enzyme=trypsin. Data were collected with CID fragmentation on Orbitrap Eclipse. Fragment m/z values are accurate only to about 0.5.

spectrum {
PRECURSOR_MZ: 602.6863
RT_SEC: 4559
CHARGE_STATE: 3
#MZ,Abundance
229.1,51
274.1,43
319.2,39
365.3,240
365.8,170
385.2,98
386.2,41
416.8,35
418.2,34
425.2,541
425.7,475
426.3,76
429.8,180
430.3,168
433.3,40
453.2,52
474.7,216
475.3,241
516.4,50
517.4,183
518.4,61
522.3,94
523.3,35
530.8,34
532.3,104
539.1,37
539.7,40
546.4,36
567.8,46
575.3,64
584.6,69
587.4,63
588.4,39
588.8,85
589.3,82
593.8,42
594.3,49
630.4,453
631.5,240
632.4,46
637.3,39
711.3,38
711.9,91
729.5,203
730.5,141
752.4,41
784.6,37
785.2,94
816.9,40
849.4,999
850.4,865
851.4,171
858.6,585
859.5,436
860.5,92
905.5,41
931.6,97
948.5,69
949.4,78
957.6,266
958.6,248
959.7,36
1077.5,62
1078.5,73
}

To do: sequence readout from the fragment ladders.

The precursor m/z of 602.6863 at charge 3+ translates to a neutral mass of 1805.037 Da.

y fragments, read from the C-terminus, starting with one water and one proton (19.018):
y(n) 385.2: +366.2 = a gap, left open
y(n) 522.3: +137.1 = H
y(n) 637.3: +115.0 = D
y(n) 752.4: +115.1 = D
y(n) 849.4: +97.0 = P
y(n) 948.5: +99.1 = V
y(n) 1077.5: +129.0 = E
Subtracting the last y ion from MH+: 728.5 = a gap, left open

b fragments, read from the N-terminus, starting with one proton (1.007):
b1 418.2: +417.2 = L/I with the terminal +304.21
b2 517.4: +99.2 = V
b3 630.4: +113.0 = L/I
b4 729.5: +99.1 = V
b5 858.6: +129.1 = E
b6 957.6: +99.0 = V

Combined: [+304.2071]-LVLVEVPDDH<gap 366.2>. These steps give only the mass of each gap. L = Leu or Ile.

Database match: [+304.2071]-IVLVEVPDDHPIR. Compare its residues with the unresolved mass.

Gap 366.2 -> PIR (366.238)
Its calculated mass is 1805.037 Da, and the precursor gives 1805.037.

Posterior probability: 0.99
Peak labels:
ion	m/z
y_5²⁺	319.2
b_4²⁺	365.3
y_3	385.2
b_1	418.2
y_7²⁺	425.2
b_5²⁺	429.8
y_8²⁺	474.7
b_2	517.4
b_2 isotope	518.4
y_4	522.3
y_4 isotope	523.3
y_10²⁺	588.8
b_3	630.4
b_3 isotope	631.5
y_5	637.3
b_10²⁺	711.9
b_4	729.5
y_6	752.4
y_7	849.4
b_5	858.6
y_8	948.5
b_6	957.6
y_9	1077.5